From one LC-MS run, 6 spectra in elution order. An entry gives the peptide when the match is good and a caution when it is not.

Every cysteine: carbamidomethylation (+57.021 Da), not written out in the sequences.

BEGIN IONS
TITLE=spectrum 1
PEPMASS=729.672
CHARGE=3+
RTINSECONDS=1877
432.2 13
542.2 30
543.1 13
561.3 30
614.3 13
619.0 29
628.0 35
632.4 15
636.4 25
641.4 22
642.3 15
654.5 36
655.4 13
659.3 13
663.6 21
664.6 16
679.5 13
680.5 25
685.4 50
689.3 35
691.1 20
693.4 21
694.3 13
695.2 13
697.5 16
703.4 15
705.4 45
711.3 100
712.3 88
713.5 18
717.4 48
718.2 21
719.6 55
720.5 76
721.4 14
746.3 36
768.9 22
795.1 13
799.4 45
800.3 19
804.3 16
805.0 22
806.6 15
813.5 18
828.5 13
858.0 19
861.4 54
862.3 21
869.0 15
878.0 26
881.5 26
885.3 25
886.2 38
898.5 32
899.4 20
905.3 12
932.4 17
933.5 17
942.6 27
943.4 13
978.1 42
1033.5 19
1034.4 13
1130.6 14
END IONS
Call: GNTEHSEVSVLTADGGAEEAGR via the M+1 peak
Confidence in the match: 90%
Modifications: none | Protein's organism: Chlamydomonas reinhardtii
Peak identities: 432.2 (y_4), 561.3 (y_5), 614.3 (y_6-H2O or y_13-H2O 2+), 628.0 (b_12 2+), 632.4 (y_6), 654.5 (b_13-H2O 2+), 663.6 (b_13 2+), 689.3 (y_7), 746.3 (y_8), 813.5 (b_17 2+), 861.4 (y_9), 862.3 (y_9 isotope), 878.0 (b_18 2+), 932.4 (y_10), 942.6 (b_19 2+), 978.1 (b_20 2+), 1033.5 (y_11), 1034.4 (y_11 isotope)

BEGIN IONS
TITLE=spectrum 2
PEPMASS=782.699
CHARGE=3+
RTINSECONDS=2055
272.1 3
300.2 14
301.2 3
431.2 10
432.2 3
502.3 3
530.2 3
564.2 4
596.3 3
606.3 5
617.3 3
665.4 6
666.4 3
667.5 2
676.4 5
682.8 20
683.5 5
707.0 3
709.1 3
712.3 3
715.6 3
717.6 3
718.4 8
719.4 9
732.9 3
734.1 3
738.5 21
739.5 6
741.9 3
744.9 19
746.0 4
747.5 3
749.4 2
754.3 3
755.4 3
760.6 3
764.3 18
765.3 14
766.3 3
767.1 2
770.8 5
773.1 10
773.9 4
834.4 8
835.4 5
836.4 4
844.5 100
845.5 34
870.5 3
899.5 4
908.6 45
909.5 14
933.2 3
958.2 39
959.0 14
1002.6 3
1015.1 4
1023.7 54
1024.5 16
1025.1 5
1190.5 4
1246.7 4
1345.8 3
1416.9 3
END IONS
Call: LWMVKPDREPCVGCGQCPR via the M+1 peak
Confidence in the match: 99%
Modifications: only the fixed ones | Protein's organism: Chlamydomonas reinhardtii
Peak identities: 300.2 (b_2), 431.2 (b_3), 530.2 (b_4), 617.3 (y_5), 682.8 (y_17 3+), 707.0 (b_11 2+), 718.4 (b_18-H2O 3+), 738.5 (y_12 2+), 744.9 (y_18 3+), 755.4 (b_6), 834.4 (y_7), 835.4 (y_7 isotope), 844.5 (y_14 2+), 870.5 (b_7), 908.6 (y_15 2+), 958.2 (y_16 2+), 1023.7 (y_17 2+), 1190.5 (y_10)

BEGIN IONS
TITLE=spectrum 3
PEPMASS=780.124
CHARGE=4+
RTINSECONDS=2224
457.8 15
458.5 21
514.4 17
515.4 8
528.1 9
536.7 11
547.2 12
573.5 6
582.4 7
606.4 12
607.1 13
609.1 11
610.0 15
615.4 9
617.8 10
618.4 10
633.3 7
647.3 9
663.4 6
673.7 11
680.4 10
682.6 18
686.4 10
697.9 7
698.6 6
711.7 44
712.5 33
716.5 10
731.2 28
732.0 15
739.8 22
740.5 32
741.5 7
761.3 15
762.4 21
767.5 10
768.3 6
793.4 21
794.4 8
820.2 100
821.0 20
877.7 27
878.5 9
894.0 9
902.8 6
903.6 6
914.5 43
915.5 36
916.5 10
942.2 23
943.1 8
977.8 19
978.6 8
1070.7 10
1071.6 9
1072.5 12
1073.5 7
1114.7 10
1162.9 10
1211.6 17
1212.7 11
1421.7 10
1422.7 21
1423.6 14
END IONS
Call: QRHEELPSGEAEDPMAQPPHGTEVFISK via the M+1 peak
Confidence in the match: 90%
Modifications: none | Protein's organism: Chlamydomonas reinhardtii
Peak identities: 547.2 (y_15 3+), 582.4 (b_10 2+), 606.4 (y_11 2+), 617.8 (b_11 2+), 663.4 (b_5-NH3), 680.4 (b_5), 682.6 (b_12 2+), 739.8 (b_13 2+), 793.4 (b_6), 794.4 (b_6 isotope), 820.2 (y_15 2+), 877.7 (y_16 2+), 942.2 (y_17 2+), 977.8 (y_18 2+ or b_8), 1070.7 (y_20 2+), 1114.7 (y_10), 1162.9 (y_22 2+), 1211.6 (y_11), 1212.7 (y_11 isotope)

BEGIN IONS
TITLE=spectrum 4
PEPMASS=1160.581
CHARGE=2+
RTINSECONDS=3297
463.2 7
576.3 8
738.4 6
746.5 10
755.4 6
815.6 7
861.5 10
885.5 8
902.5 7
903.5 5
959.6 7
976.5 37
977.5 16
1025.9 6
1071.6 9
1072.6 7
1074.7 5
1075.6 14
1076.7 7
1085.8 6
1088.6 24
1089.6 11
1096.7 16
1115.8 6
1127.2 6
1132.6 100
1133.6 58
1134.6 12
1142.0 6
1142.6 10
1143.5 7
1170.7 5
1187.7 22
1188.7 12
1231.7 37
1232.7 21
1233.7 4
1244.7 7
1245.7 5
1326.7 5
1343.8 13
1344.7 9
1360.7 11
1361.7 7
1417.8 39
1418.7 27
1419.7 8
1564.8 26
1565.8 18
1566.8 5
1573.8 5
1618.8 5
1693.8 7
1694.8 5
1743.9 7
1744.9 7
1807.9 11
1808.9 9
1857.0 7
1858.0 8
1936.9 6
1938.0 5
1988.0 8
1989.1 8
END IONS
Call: VAVIENEFGEVGVDDGLLMNAK via the M+1 peak
Confidence in the match: 99%
Modifications: none | Protein's organism: Chlamydomonas reinhardtii
Peak identities: 463.2 (y_4), 576.3 (y_5), 738.4 (b_7-NH3), 746.5 (y_7), 755.4 (b_7), 861.5 (y_8), 885.5 (b_8-NH3), 902.5 (b_8), 903.5 (b_8 isotope), 959.6 (b_9), 976.5 (y_9), 977.5 (y_9 isotope), 1071.6 (b_10-NH3), 1072.6 (b_10-NH3 isotope), 1075.6 (y_10), 1076.7 (y_10 isotope), 1088.6 (b_10), 1089.6 (b_10 isotope), 1132.6 (y_11), 1133.6 (y_11 isotope), 1170.7 (b_11-NH3), 1187.7 (b_11), 1188.7 (b_11 isotope), 1231.7 (y_12), 1232.7 (y_12 isotope), 1244.7 (b_12), 1245.7 (b_12 isotope), 1326.7 (b_13-NH3), 1343.8 (b_13), 1344.7 (b_13 isotope), 1360.7 (y_13), 1361.7 (y_13 isotope), 1417.8 (y_14), 1418.7 (y_14 isotope), 1564.8 (y_15), 1565.8 (y_15 isotope), 1573.8 (b_15), 1693.8 (y_16), 1694.8 (y_16 isotope), 1743.9 (b_17), 1744.9 (b_17 isotope), 1807.9 (y_17), 1808.9 (y_17 isotope), 1857.0 (b_18), 1858.0 (b_18 isotope), 1936.9 (y_18), 1938.0 (y_18 isotope), 1988.0 (b_19), 1989.1 (b_19 isotope)

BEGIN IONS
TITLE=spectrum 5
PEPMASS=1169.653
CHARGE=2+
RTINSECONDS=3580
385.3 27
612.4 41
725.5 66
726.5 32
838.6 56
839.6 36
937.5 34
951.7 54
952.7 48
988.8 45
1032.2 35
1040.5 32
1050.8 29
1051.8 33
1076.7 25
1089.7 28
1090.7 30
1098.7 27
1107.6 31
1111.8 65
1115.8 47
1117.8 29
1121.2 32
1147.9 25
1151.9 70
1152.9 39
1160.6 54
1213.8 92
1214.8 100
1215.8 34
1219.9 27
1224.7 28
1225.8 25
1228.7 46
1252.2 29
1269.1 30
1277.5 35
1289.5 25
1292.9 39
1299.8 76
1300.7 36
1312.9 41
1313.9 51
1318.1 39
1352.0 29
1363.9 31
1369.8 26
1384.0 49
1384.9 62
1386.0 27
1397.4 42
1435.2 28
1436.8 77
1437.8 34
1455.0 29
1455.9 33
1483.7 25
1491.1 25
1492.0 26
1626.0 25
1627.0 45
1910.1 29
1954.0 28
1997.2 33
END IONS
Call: QNVSGPEGNAAVYVLLLQVPLR via the M+1 peak
Confidence in the match: 55%
Could also be: QNVSGPEGN(deam)AAVYVLLLQVPLR, 30%; QN(deam)VSGPEGNAAVYVLLLQVPLR, 10%
Protein's organism: Chlamydomonas reinhardtii
Peak identities under the best match: 385.3 (y_3), 612.4 (y_5), 725.5 (y_6), 726.5 (y_6 isotope), 838.6 (y_7), 839.6 (y_7 isotope), 937.5 (b_10-NH3), 951.7 (y_8), 1050.8 (y_9), 1213.8 (y_10), 1312.9 (y_11), 1369.8 (b_14-NH3), 1384.0 (y_12), 1455.0 (y_13), 1626.0 (y_15)

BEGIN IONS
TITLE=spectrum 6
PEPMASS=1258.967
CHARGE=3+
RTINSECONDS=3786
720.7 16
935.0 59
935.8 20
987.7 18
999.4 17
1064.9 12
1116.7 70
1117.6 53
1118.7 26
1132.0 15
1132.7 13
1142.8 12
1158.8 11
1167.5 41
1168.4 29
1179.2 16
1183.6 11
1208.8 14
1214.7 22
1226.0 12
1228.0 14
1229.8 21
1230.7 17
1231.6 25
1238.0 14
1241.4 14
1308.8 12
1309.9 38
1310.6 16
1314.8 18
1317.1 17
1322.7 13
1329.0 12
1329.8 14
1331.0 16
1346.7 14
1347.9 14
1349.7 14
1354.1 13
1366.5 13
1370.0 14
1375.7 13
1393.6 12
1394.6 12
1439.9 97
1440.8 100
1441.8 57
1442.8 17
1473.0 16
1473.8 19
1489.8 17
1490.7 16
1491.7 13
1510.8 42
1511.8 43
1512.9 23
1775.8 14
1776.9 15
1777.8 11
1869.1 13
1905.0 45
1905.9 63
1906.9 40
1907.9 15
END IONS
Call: QAGLAAYQAICDNIGSAAEPFLAPLLPAVLEQCGDK via the M+3 peak
Confidence in the match: 25%
Could also be: QAGLAAYQAICDNIGSAAEPFLAPLLPAVLEQ(deam)CGDK via the M+2 peak, 15%; QAGLAAYQAICDN(deam)IGSAAEPFLAPLLPAVLEQCGDK via the M+2 peak, 15%
Peak identities under the best match: 720.7 (y_13 2+), 987.7 (b_10), 999.4 (y_18 2+), 1116.7 (y_10), 1117.6 (y_10 isotope), 1132.0 (b_22 2+), 1167.5 (b_23 2+), 1229.8 (y_11), 1230.7 (y_11 isotope), 1329.0 (b_26 2+), 1393.6 (y_26 2+), 1439.9 (y_13), 1440.8 (y_27-H2O 2+), 1489.8 (b_14), 1490.7 (b_14 isotope), 1510.8 (y_14), 1511.8 (y_14 isotope), 1775.8 (b_18), 1776.9 (b_18 isotope), 1905.0 (b_19), 1905.9 (b_19 isotope)

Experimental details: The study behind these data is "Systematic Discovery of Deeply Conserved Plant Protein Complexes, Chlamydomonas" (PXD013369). Sample from Chlamydomonas reinhardtii. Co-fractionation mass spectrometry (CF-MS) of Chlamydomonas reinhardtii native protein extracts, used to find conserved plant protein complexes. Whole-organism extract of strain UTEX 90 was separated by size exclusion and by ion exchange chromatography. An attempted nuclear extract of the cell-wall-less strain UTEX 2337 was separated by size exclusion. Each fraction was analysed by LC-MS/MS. Experimental condition: run type: fraction series; material: whole cells; fraction: 50. The sample was digested using trypsin. The spectra were recorded with CID fragmentation. Fragment tolerance: 0.5 m/z.